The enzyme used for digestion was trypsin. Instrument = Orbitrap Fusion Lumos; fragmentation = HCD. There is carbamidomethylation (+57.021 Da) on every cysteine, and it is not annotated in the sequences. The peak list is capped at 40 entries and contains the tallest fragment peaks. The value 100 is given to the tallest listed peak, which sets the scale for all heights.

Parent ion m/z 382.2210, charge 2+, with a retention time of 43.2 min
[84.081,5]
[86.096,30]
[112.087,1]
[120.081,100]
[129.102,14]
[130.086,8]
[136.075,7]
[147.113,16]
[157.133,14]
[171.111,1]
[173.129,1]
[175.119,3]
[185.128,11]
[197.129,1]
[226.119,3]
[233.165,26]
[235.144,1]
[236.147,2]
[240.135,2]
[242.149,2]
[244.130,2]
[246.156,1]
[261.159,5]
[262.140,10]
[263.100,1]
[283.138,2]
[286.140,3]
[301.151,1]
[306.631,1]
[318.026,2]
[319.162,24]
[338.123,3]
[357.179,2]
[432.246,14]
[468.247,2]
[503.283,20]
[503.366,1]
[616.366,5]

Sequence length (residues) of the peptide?
7 residues.

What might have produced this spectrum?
{"FLALGDK": 0.99}

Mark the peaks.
{"147.113": "y1", "262.140": "y2", "319.162": "y3", "432.246": "y4", "503.283": "y5", "616.366": "y6", "261.159": "b2", "129.102": "y1-H2O", "130.086": "y1-NH3", "244.130": "y2-H2O", "301.151": "y3-H2O", "233.165": "a2", "157.133": "LA-CO internal", "171.111": "LG internal", "185.128": "LA internal", "242.149": "ALG internal", "286.140": "LGD internal", "357.179": "ALGD internal", "84.081": "imm K-NH3", "86.096": "imm L/I", "120.081": "imm F"}